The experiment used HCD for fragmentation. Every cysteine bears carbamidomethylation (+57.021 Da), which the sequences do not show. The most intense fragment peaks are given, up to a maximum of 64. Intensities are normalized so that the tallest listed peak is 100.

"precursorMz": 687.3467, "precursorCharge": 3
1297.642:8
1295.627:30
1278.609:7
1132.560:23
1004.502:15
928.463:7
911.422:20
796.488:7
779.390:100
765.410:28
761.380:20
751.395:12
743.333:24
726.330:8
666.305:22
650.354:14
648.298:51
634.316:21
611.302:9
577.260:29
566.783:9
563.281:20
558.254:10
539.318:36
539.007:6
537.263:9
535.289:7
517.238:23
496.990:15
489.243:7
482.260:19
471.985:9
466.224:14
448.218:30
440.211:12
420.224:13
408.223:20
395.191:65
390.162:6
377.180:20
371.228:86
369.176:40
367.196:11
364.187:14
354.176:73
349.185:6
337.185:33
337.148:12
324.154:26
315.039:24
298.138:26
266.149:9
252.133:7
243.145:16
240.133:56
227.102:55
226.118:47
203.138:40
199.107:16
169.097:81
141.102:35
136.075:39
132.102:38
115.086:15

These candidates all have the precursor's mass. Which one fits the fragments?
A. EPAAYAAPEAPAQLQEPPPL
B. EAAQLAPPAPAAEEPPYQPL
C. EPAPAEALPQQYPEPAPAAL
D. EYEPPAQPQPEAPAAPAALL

The answer is C. b and y ions with a match: 4 for A, 1 for B, 14 for C and 1 for D.

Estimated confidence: very high, 99%
Identified fragments: 132.102: y1 | 136.075: imm(Y) | 141.102: int. PA-28 | 169.097: int. PA | 199.107: a2 | 203.138: y2 | 226.118: int. PQ | 227.102: b2 | 240.133: int. APA | 266.149: int. PAP | 298.138: b3 | 324.154: int. PEP | 337.185: int. PAPA | 354.176: int. PQQ | 367.196: a4 | 369.176: int. APAE | 371.228: y4 | 377.180: b4-18 | 390.162: int. YPE | 395.191: b4 | 408.223: int. PAPAA | 448.218: b5-18 | 466.224: b5 | 482.260: int. PAEAL | 517.238: int. PQQY | 537.263: int. PAPAEA | 539.318: y6 | 563.281: int. PEPAPA | 577.260: b6-18 | 648.298: b7-18 | 650.354: y7-18 | 666.305: b7 | 743.333: int. PQQYPE | 751.395: a8 | 761.380: b8-18 | 765.410: y8 | 779.390: b8 | 1004.502: b10 | 1132.560: b11 | 1295.627: b12